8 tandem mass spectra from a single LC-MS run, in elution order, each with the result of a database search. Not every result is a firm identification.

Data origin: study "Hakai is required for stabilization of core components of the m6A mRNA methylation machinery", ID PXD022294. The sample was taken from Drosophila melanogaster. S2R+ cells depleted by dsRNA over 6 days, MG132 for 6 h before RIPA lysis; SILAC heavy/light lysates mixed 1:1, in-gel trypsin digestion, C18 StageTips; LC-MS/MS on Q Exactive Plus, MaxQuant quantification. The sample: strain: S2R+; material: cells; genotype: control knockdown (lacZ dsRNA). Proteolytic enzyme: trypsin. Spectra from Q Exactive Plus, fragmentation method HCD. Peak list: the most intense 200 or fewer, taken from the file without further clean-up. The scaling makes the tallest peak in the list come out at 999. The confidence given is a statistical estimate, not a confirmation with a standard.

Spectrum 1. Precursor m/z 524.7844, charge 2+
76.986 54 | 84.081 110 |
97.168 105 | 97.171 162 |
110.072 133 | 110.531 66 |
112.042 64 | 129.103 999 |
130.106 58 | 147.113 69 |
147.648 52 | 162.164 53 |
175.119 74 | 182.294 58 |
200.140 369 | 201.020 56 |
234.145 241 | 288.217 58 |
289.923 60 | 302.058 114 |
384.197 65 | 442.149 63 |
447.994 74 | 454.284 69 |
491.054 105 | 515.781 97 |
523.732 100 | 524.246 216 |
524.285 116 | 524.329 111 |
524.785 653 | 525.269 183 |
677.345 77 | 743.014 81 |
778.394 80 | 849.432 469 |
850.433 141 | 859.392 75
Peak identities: 129.103 -> y1-H2O | 524.785 -> p++ | 849.432 -> y8 | 200.140 -> b2 | 234.145 -> y2 | 850.433 -> y8 isotope | 84.081 -> K-NH3 immonium | 515.781 -> p-H2O++ | 778.394 -> y7 | 677.345 -> y6 | 147.113 -> y1 | 130.106 -> y1-H2O isotope
Best candidate: AKATSQVESK
Posterior probability: 90%
Close rivals: none
Species: Drosophila melanogaster

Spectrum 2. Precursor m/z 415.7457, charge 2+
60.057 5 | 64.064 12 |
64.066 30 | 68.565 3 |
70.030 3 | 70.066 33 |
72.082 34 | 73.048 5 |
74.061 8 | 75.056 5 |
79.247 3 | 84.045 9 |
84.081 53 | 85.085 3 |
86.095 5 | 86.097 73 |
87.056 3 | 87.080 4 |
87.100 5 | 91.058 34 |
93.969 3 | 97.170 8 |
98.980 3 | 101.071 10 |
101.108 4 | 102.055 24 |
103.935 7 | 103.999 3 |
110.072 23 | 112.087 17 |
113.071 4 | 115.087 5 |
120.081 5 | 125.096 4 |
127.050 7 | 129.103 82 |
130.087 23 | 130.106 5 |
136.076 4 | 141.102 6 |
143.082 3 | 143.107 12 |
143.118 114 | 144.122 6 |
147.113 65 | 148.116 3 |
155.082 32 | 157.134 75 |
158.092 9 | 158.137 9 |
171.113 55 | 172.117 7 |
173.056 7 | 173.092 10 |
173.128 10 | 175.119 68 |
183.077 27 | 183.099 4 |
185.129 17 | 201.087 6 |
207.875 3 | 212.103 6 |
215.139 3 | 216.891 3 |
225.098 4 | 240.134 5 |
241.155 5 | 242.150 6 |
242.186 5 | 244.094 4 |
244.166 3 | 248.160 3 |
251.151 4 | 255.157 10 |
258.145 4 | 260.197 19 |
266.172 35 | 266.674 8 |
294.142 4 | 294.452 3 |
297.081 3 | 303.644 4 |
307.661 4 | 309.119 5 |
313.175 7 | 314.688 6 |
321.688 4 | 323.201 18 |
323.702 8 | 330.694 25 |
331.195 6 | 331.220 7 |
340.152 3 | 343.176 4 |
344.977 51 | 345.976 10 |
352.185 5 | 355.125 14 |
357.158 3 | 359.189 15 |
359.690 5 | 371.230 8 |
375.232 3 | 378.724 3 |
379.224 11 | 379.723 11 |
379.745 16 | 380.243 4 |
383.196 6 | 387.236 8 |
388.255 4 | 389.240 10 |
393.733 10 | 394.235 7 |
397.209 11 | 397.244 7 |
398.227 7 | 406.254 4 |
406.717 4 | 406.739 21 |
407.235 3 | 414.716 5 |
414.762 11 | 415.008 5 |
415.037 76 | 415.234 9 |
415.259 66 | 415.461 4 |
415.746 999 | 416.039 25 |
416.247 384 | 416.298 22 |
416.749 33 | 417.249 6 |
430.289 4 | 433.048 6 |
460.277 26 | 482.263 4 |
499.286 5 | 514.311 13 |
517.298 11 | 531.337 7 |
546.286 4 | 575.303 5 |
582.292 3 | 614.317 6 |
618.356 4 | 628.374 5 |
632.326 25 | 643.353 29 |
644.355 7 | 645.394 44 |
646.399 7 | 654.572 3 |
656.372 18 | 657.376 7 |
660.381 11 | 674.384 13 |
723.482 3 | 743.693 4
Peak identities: 415.746 -> p++ | 416.247 -> p++ isotope | 143.118 -> a2 | 86.097 -> L/I immonium | 175.119 -> y1 | 171.113 -> b2 | 266.172 -> y4++ | 72.082 -> V immonium | 416.749 -> p++ 2nd isotope | 643.353 -> y5-NH3 | 330.694 -> y5++ | 102.055 -> E immonium | 406.739 -> p-H2O++ | 656.372 -> b6 | 112.087 -> R-NH3 immonium | 514.311 -> y4-NH3 | 660.381 -> y5 | 84.045 -> E-H2O immonium | 158.092 -> y1-NH3 | 74.061 -> T immonium | 387.236 -> y6++ | 266.674 -> y4++ isotope | 172.117 -> b2 isotope | 531.337 -> y4 | 657.376 -> b6 isotope | 331.220 -> y2 | 644.355 -> y5-NH3 isotope | 144.122 -> a2 isotope | 331.195 -> y5++ isotope | 417.249 -> p++ 3rd isotope | 383.196 -> b4-H2O | 628.374 -> a6 | 87.100 -> L/I immonium isotope | 430.289 -> y3 | 482.263 -> b5-H2O | 321.688 -> y5-H2O++ | 378.724 -> y6-NH3++ | 407.235 -> p-NH3++
Best candidate: GIETVRR
Posterior probability: 90%
Close rivals: none
Probable co-eluting peptide: EAGDAELK (2+), giving 147.113 -> y1 | 201.087 -> b2 | 260.197 -> y2 | 389.240 -> y3 | 460.277 -> y4 | 575.303 -> y5 | 632.326 -> y6

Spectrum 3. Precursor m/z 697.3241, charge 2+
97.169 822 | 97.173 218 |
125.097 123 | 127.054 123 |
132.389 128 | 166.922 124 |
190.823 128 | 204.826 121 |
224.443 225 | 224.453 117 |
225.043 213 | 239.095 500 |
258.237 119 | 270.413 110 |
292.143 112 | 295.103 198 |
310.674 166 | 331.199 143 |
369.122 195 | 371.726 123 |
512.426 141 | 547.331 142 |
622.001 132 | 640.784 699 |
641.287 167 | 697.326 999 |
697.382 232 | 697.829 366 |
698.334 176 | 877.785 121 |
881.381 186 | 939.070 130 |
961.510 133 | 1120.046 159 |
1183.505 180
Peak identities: 697.326 -> p++ | 640.784 -> y13++ | 697.829 -> p++ isotope | 881.381 -> y9 | 1183.505 -> y12 | 698.334 -> p++ 2nd isotope | 641.287 -> y13++ isotope | 331.199 -> y3
Best candidate: LPSSQSSSDSSPSK
Posterior probability: 85%
Close rivals: none
Species: Drosophila melanogaster

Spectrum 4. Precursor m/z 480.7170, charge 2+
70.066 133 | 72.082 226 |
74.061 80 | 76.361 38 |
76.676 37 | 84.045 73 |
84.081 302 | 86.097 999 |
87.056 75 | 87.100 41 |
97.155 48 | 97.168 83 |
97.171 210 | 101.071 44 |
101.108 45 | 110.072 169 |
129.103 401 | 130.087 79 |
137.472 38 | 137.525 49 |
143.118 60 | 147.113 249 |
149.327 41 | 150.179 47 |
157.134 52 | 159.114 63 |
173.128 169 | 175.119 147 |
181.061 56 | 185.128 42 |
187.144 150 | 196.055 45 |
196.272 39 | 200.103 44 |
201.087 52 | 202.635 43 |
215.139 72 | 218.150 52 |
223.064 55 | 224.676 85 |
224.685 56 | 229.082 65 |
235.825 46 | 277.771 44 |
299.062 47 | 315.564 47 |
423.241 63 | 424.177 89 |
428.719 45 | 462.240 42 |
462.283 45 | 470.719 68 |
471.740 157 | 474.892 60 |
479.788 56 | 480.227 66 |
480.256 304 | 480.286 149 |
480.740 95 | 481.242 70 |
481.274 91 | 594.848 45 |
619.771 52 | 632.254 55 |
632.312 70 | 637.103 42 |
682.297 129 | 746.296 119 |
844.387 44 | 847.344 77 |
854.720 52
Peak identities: 86.097 -> L/I immonium | 187.144 -> a2 | 175.119 -> y1 | 682.297 -> y5-CH4SO | 746.296 -> y5 | 424.177 -> y6++ | 74.061 -> T immonium | 847.344 -> y6 | 87.056 -> N immonium | 215.139 -> b2 | 632.254 -> y4 | 87.100 -> L/I immonium isotope
Best candidate: LTNM(+15.99)M(+15.99)YR
Posterior probability: 55%
Close rivals: none

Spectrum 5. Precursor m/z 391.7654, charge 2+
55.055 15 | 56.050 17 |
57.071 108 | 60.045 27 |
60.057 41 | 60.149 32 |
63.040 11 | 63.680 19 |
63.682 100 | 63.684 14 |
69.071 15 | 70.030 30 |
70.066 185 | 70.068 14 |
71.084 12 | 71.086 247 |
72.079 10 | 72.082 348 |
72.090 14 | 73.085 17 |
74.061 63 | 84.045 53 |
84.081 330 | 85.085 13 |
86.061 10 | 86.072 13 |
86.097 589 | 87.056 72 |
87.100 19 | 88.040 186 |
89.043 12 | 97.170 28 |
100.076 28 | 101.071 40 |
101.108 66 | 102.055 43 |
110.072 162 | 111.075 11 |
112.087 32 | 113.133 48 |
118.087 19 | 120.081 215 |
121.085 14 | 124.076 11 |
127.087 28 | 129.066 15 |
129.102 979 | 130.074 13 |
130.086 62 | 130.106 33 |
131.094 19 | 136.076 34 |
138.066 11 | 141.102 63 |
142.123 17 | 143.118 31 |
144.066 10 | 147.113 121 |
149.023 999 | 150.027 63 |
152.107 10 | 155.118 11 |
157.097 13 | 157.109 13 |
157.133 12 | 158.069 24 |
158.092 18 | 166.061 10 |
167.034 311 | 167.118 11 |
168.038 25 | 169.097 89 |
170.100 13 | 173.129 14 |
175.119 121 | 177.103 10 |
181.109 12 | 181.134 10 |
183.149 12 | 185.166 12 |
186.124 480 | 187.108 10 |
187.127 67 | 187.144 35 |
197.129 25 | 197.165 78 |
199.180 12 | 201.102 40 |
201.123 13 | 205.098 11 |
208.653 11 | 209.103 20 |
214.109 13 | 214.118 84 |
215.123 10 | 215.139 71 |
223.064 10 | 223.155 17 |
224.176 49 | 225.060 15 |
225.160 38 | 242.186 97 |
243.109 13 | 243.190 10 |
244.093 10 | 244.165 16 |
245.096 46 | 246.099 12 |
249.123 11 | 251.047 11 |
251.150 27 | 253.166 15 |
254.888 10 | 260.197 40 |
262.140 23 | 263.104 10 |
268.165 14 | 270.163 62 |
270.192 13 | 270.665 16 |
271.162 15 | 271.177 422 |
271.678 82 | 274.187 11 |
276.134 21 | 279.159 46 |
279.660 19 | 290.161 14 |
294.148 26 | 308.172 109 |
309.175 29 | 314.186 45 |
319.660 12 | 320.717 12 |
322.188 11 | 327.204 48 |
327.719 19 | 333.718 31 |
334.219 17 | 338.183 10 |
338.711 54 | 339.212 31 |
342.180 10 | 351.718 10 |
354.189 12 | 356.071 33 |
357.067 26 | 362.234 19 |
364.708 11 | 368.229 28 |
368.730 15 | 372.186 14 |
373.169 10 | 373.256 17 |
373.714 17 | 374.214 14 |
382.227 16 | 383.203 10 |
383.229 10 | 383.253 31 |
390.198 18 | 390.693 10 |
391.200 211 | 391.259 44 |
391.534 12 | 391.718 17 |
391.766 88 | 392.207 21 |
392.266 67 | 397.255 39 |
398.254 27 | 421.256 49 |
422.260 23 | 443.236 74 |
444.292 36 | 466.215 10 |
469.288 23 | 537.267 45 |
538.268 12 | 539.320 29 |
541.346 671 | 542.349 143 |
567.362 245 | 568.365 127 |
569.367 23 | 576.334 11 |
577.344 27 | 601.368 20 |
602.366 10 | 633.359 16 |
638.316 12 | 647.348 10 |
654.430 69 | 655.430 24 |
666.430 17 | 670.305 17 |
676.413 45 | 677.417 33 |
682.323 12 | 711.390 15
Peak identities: 541.346 -> y5 | 86.097 -> L/I immonium | 271.177 -> y5++ | 72.082 -> V immonium | 84.081 -> K-NH3 immonium | 70.066 -> P immonium | 542.349 -> y5 isotope | 175.119 -> y1 | 242.186 -> b2 | 391.766 -> p++ | 271.678 -> y5++ isotope | 654.430 -> y6 | 392.266 -> p++ isotope | 101.108 -> a1 | 224.176 -> b2-H2O | 225.160 -> b2-NH3 | 444.292 -> y4 | 112.087 -> R-NH3 immonium | 383.253 -> p-NH3++ | 197.129 -> b4-NH3++ | 655.430 -> y6 isotope | 87.100 -> L/I immonium isotope | 327.719 -> y6++ | 158.092 -> y1-NH3 | 373.256 -> y3 | 73.085 -> V immonium isotope | 268.165 -> int PAV | 85.085 -> K-NH3 immonium isotope | 157.109 -> y1-H2O | 274.187 -> y2 | 243.190 -> b2 isotope
Best candidate: KLPAVVR
Posterior probability: 80%
Close rivals: none

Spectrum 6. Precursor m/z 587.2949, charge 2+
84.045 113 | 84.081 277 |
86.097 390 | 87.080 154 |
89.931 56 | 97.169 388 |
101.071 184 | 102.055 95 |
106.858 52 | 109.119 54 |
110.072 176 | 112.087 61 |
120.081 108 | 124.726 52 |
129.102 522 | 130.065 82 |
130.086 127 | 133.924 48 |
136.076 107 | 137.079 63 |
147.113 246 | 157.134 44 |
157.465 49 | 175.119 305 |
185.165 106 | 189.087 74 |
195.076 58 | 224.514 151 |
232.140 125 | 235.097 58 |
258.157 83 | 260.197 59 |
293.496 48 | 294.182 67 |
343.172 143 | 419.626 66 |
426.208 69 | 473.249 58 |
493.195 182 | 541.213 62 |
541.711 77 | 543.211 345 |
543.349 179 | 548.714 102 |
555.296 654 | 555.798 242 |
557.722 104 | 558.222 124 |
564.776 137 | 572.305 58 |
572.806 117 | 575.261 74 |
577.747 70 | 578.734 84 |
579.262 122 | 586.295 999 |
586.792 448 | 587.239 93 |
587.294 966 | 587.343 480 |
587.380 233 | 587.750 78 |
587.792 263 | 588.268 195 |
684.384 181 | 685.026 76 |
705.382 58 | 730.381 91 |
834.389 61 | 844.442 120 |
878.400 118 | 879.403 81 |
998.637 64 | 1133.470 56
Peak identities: nothing assigned
Best candidate: none found

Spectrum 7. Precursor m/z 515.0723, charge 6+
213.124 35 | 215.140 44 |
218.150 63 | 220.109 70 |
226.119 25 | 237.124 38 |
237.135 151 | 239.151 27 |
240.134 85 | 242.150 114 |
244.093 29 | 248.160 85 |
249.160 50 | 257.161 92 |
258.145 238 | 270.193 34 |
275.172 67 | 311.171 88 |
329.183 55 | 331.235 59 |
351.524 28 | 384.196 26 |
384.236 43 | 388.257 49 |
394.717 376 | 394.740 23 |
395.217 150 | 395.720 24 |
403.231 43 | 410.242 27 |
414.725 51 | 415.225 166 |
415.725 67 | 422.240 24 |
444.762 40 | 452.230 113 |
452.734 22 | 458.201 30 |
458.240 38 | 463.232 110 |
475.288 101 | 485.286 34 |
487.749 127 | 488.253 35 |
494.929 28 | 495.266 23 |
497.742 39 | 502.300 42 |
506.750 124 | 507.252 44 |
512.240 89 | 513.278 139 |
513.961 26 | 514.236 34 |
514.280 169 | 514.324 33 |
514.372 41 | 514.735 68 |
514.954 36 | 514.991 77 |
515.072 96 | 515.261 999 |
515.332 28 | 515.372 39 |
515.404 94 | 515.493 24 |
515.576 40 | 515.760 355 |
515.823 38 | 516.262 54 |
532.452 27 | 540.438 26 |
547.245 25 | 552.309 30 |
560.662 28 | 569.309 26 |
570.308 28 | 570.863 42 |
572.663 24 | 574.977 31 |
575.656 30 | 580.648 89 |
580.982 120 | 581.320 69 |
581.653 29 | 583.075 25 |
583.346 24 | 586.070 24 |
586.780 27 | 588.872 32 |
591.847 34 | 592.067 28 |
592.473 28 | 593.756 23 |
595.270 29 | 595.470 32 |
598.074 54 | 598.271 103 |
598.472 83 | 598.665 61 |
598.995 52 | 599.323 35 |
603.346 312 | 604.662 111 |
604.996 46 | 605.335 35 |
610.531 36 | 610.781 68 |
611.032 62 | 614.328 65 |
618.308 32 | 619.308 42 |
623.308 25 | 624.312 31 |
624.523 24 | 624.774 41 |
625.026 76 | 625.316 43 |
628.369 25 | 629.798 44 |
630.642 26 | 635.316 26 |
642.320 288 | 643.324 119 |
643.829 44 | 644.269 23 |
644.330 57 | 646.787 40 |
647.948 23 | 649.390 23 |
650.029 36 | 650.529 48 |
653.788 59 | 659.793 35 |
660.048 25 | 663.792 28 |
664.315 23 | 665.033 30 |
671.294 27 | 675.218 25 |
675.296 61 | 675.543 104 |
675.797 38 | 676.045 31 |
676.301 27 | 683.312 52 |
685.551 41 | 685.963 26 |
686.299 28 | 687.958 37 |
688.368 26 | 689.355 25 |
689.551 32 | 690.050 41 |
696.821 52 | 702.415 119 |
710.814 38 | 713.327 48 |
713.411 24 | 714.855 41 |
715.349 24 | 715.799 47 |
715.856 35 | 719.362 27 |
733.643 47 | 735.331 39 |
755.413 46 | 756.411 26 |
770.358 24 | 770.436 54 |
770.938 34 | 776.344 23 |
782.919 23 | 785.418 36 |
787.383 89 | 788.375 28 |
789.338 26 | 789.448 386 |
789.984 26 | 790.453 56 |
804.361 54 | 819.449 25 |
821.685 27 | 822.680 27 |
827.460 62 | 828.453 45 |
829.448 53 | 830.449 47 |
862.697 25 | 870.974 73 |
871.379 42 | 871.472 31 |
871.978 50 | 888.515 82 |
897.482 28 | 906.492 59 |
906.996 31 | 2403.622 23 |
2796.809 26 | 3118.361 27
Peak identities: nothing assigned
Best candidate: unknown
Seems to contain ions of: AAVSVTVVER (2+), giving 242.150 -> b3 | 329.183 -> b4 | 403.231 -> y3 | 502.300 -> y4 | 603.346 -> y5 | 628.369 -> b7 | 702.415 -> y6 | 789.448 -> y7 | 888.515 -> y8

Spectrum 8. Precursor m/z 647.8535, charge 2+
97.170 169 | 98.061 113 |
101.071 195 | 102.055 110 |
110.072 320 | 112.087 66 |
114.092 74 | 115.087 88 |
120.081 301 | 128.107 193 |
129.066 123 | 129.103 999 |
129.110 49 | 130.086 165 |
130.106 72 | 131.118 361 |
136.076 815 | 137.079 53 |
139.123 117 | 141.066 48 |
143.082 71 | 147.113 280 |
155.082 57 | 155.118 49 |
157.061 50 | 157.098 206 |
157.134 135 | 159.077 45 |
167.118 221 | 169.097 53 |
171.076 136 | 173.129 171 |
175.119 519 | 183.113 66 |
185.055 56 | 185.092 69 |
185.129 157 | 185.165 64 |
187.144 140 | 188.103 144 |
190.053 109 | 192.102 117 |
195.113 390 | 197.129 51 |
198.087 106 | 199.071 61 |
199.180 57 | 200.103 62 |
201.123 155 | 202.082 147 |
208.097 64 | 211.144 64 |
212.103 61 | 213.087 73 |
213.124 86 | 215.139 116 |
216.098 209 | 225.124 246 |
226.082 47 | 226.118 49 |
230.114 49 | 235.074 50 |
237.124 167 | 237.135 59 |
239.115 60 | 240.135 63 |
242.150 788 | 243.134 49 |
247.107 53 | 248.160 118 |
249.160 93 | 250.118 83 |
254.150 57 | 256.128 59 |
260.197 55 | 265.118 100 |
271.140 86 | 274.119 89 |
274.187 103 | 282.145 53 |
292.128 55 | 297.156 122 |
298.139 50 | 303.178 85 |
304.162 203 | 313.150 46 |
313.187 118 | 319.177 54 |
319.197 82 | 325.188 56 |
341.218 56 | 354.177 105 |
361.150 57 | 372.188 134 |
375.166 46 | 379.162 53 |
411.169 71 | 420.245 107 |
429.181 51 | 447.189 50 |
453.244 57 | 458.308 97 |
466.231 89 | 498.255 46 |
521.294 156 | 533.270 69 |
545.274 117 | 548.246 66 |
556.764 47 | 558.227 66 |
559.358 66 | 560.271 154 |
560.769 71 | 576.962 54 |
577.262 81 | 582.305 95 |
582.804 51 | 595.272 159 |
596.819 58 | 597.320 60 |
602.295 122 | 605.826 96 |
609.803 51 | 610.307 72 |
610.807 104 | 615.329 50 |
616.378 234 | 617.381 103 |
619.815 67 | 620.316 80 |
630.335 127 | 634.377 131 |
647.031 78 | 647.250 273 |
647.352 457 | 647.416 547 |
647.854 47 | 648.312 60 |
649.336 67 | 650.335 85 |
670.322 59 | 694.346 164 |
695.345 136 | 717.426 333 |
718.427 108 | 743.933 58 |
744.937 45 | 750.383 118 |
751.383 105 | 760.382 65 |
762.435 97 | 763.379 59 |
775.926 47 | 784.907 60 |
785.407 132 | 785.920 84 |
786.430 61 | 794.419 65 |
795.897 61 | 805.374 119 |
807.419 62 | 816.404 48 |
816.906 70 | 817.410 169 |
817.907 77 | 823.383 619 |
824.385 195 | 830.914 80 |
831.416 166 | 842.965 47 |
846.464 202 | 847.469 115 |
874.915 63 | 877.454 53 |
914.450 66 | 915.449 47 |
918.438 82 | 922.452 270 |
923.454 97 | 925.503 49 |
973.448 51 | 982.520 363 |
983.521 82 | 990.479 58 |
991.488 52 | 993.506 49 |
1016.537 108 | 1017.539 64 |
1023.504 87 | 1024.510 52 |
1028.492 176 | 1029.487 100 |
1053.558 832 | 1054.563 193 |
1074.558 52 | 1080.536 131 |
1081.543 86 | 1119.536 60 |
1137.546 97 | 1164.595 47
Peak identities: nothing assigned
Best candidate: none found